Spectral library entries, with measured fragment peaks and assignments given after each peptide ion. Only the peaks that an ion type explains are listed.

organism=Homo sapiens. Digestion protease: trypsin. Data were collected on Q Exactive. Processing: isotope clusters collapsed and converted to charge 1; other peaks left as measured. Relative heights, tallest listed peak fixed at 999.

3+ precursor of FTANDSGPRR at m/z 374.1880
moz=87.056, h=21, ion=imm N / moz=88.040, h=18, ion=imm D / moz=112.087, h=71, ion=imm R-NH3 / moz=120.081, h=999, ion=imm F / moz=145.097, h=72, ion=internal TA-CO / moz=158.092, h=15, ion=y1-NH3+ / moz=173.092, h=44, ion=internal TA / moz=175.119, h=149, ion=y1+ /
moz=221.128, h=98, ion=a2+ / moz=231.112, h=21, ion=b2-H2O+ / moz=249.124, h=25, ion=b2+ / moz=401.201, h=73, ion=y7++ / moz=555.302, h=16, ion=y5-NH3+ / moz=572.325, h=362, ion=y5+ / moz=784.370, h=18, ion=y7-NH3+ / moz=872.432, h=379, ion=y8+ /
moz=973.481, h=357, ion=y9+
Estimated probability: 0.99

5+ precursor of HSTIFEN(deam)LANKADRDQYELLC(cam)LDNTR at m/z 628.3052
moz=225.098, h=137, ion=b2+ / moz=229.120, h=24, ion=internal N(deam)L / moz=243.134, h=45, ion=internal EL / moz=246.127, h=99, ion=internal LC(cam)-CO / moz=274.121, h=50, ion=internal LC(cam) / moz=276.166, h=84, ion=y2+ / moz=293.113, h=26, ion=internal YE / moz=308.135, h=23, ion=b3-H2O+ /
moz=373.183, h=47, ion=y3-NH3+ / moz=389.678, h=95, ion=y6++ / moz=390.211, h=422, ion=y3+ / moz=421.218, h=23, ion=b4-H2O+ / moz=439.231, h=104, ion=b4+ / moz=487.220, h=44, ion=y4-H2O+ / moz=488.210, h=56, ion=y4-NH3+ / moz=505.236, h=882, ion=y4+ /
moz=618.320, h=801, ion=y5+ / moz=715.345, h=69, ion=b6+ / moz=761.322, h=26, ion=y6-NH3+ / moz=778.350, h=752, ion=y6+ / moz=812.364, h=25, ion=b7-H2O+ / moz=830.368, h=227, ion=b7+ / moz=891.437, h=145, ion=y7+ / moz=943.457, h=68, ion=b8+ /
moz=1014.487, h=24, ion=b9+ / moz=2004.949, h=40, ion=b17+ / moz=2105.986, h=118, ion=y17-H2O+ / moz=2115.974, h=166, ion=b18-H2O+ / moz=2133.984, h=999, ion=b18+ / moz=2219.071, h=115, ion=a19+ / moz=2230.057, h=125, ion=b19-NH3+ / moz=2247.071, h=703, ion=b19+
Estimated probability: 0.99

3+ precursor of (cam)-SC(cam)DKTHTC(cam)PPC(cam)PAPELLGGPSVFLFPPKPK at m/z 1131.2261
moz=244.165, h=109, ion=y2+ / moz=258.091, h=40, ion=internal C(cam)P / moz=305.090, h=33, ion=b2+ / moz=323.208, h=383, ion=internal PPK / moz=340.187, h=236, ion=internal PEL / moz=355.142, h=116, ion=internal C(cam)PP / moz=395.191, h=30, ion=internal PAPE / moz=420.118, h=30, ion=b3+ /
moz=426.180, h=23, ion=internal PC(cam)PA / moz=444.186, h=32, ion=b7++ / moz=453.270, h=45, ion=internal PELL / moz=469.312, h=43, ion=y4+ / moz=508.276, h=34, ion=internal PAPEL / moz=523.232, h=136, ion=internal PPC(cam)PA / moz=566.365, h=999, ion=y5+ / moz=621.356, h=30, ion=internal PAPELL /
moz=649.252, h=33, ion=b5+ / moz=713.435, h=102, ion=y6+ / moz=887.372, h=35, ion=b7+ / moz=973.586, h=86, ion=y8+ / moz=1047.399, h=177, ion=b8+ / moz=1256.735, h=234, ion=y11+ / moz=1313.759, h=137, ion=y12+ / moz=1370.782, h=570, ion=y13+ /
moz=1401.527, h=44, ion=b11+ / moz=1483.855, h=159, ion=y14+ / moz=1569.622, h=207, ion=b13+ / moz=1726.007, h=35, ion=y16+ / moz=1823.048, h=193, ion=y17+
Estimated probability: 0.85